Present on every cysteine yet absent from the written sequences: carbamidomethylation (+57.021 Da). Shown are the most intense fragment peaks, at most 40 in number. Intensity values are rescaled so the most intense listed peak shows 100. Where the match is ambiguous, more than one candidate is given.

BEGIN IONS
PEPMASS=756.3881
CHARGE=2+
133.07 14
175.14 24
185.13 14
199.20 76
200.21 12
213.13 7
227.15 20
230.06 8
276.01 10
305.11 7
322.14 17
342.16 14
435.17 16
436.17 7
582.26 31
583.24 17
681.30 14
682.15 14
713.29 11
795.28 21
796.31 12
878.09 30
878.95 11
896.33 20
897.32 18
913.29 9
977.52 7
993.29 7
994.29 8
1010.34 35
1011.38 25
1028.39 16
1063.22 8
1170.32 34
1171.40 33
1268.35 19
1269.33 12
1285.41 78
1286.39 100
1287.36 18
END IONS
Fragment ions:
m/z 175.14: y1
m/z 199.20: a2
m/z 227.15: b2
m/z 305.11: y2-NH3
m/z 322.14: y2
m/z 342.16: b3
m/z 435.17: y3
m/z 582.26: y4
m/z 681.30: y5
m/z 795.28: y6
m/z 796.31: y6 M+1
m/z 896.33: y7
m/z 913.29: b8-NH3
m/z 993.29: y8-NH3
m/z 1010.34: y8
m/z 1011.38: y8 M+1
m/z 1170.32: y9
m/z 1268.35: y10-NH3
m/z 1269.33: y10-NH3 M+1
m/z 1285.41: y10
Match: LIDCNTNVFLFR, 0.99
Mods: only the fixed ones
Formula: C68H106N18O19S
Calculated mass: 1510.7602 Da
Intensity explained: 58%
Precursor neutral mass: 1510.762 Da
Order not shown by the fragments: none

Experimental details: Taxon: Plasmodium berghei anka. Experimental condition: strain: ANKA; extract: anti-HA co-immunoprecipitation. Fragment m/z values are accurate only to about 0.5.